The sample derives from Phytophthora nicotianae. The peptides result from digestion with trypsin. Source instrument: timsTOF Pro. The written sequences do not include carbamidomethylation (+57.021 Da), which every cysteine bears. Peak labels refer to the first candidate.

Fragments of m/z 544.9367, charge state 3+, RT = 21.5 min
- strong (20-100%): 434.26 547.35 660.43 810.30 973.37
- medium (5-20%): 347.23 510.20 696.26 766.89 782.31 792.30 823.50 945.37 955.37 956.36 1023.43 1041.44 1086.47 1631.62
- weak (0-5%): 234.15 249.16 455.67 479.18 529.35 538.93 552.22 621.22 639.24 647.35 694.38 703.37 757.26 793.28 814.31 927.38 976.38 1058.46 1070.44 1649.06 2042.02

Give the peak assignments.
- y2+, 234.15
- y3+, 347.23
- y4+, 434.26
- b4+, 510.20
- precursor-H2O+++, 538.93
- y5+, 547.35
- b5-H2O+, 621.22
- b5+, 639.24
- y6+, 660.43
- b6+, 696.26
- a7+, 782.31
- b7-H2O+, 792.30
- b7-NH3+, 793.28
- b7+, 810.30
- y7+, 823.50
- a8+, 945.37
- b8-H2O+, 955.37
- b8+, 973.37
- a9+, 1058.46
- b9+, 1086.47

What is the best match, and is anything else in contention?
  EEHNEGNYIISLSK (99%)

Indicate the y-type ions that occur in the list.
y2, y3, y4, y5, y6 and y7.

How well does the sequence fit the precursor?
The expected m/z is 544.9336, making the error +5.6 ppm.

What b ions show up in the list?
b4, b5, b6, b7, b8 and b9.